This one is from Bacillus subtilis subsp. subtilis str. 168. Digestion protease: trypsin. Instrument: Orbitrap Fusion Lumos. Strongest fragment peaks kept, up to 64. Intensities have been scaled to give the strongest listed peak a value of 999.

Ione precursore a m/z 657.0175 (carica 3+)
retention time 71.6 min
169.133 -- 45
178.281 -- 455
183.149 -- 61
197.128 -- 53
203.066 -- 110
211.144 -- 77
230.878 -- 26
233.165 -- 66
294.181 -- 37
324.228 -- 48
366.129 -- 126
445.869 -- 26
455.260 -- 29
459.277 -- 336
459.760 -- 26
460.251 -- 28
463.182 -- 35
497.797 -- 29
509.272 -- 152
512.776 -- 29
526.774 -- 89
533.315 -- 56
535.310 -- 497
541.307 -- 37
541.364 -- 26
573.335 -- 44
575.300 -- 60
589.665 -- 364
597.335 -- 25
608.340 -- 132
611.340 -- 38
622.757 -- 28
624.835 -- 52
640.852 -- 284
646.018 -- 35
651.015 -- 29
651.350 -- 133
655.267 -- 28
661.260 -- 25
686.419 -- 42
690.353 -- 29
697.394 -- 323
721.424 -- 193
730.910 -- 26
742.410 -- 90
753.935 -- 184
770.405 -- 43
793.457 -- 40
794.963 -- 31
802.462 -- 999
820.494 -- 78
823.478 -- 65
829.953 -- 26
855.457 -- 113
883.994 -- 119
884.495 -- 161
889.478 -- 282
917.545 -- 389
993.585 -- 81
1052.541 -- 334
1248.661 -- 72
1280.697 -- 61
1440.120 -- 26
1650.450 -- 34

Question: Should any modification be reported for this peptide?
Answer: No.

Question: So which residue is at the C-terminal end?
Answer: Lysine, K.

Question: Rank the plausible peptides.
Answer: SDYPLLSEAGLHLLQAGGK (0.99)

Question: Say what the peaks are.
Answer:
y16²⁺	802.462
y16³⁺	535.310
y17³⁺	589.665
y14²⁺	697.394
y13²⁺	640.852
y15²⁺	753.935
y17²⁺+i	884.495
b3	366.129
y17²⁺	883.994
b2	203.066
y10	993.585
y8	823.478
y13	1280.697
internal PLL	324.228
y6	573.335
y7	686.419
y16-H2O²⁺	793.457
internal PLLSEA	611.340
b4	463.182
parent-H2O³⁺	651.015
y5	460.251
y12²⁺	597.335